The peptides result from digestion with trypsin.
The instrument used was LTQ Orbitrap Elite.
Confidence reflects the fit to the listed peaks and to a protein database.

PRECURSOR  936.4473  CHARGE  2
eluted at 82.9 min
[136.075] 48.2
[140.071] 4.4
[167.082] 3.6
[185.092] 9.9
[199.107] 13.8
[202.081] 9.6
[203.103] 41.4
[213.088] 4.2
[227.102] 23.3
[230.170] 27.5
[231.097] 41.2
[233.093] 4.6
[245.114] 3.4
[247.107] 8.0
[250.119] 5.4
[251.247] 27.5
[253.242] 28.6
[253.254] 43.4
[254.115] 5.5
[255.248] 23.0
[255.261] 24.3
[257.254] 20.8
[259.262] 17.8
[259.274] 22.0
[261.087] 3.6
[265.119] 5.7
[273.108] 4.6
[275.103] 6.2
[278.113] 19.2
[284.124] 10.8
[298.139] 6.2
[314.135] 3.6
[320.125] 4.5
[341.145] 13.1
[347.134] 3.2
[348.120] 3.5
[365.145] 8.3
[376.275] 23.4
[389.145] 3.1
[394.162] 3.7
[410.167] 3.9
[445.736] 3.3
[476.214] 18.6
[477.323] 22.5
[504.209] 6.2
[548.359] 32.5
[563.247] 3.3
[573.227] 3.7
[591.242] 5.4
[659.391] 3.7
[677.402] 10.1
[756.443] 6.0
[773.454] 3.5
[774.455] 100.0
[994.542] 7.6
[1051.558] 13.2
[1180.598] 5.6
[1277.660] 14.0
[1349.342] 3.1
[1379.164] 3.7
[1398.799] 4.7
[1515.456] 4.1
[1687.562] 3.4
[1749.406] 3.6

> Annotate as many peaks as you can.
376.275: y1 +K[+229.1629] | 477.323: y2 +T | 548.359: y3 +A | 677.402: y4 +E | 774.455: y5 +P | 994.542: y7 +GY | 1051.558: y8 +G | 1180.598: y9 +E | 1277.660: y10 +P | 231.097: b2 +TE | 394.162: b3 +Y | 659.391: y4-H2O | 756.443: y5-H2O | 213.088: b2-H2O | 203.103: a2 | 167.082: internal SP-H2O | 185.092: internal SP | 199.107: internal PE-CO | 202.081: internal NS | 227.102: internal PE | 250.119: internal YN-CO | 278.113: internal YN | 284.124: internal PEG | 298.139: internal PEA | 314.135: internal SPE | 341.145: internal PEGG | 347.134: internal YNS-H2O | 365.145: internal YNS | 504.209: internal PEGGY | 136.075: imm Y | 230.170: cleaved tag

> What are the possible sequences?
TEYNSPEGGYPEATK[+229.1629], very high, 99%

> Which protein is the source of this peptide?
RNA helicase (MGAL_10B055358, A0A8B6C6W9), residues 287 to 301.

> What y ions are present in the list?
y1, y2, y3, y4, y5, y7, y8, y9 and y10.

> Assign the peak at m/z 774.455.
m/z: 774.455 | Ion: y5 | Description: the last 5 residues (PEATK), charge 1+